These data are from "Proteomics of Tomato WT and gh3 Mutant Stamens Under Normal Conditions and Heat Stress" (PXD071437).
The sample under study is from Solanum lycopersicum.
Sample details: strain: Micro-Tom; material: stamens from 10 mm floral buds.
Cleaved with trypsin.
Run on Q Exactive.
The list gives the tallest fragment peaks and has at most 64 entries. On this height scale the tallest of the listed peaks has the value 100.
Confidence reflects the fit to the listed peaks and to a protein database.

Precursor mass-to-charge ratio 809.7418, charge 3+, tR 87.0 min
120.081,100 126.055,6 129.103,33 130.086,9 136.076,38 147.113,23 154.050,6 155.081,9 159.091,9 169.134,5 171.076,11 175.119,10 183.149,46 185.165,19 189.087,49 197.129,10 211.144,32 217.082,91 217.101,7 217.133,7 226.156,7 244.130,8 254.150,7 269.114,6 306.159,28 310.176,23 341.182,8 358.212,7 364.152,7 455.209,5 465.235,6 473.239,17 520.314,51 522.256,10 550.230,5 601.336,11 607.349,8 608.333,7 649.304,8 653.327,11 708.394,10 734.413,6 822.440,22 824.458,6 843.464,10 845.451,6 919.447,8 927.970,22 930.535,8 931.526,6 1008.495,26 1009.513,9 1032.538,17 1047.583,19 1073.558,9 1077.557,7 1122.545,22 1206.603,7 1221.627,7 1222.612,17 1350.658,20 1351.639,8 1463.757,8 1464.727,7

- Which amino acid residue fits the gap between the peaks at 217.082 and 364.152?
  gap=147.070; residue=phenylalanine (F); residue mass=147.068

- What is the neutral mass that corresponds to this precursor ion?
  With 1.00728 as the proton mass, (m/z − 1.00728) × 3 = 2426.204 Da.

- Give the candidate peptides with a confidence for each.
  SEFPIFDKIEVNGENTSPLYK
Estimated confidence: confident
Not ruled out: none close

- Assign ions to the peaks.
  120.08	F immonium
129.10	y1-H2O
130.09	y1-NH3
136.08	Y immonium
147.11	y1
183.15	internal PI-CO
189.09	a2
211.14	internal PI
217.08	b2
244.13	internal DK
310.18	y2
358.21	internal FPI
364.15	b3
473.24	internal PIFD
520.31	y4
601.34	internal PIFDK
607.35	y5
708.39	y6
822.44	y7
1008.50	y9
1032.54	y18 2+
1077.56	b9
1122.55	y10
1206.60	b10
1221.63	y11
1350.66	y12
1463.76	y13

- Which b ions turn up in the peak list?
  b2, b3, b9 and b10.

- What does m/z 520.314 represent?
  You are looking at y4 at m/z 520.314, which corresponds to the last 4 residues (PLYK), charge 1+.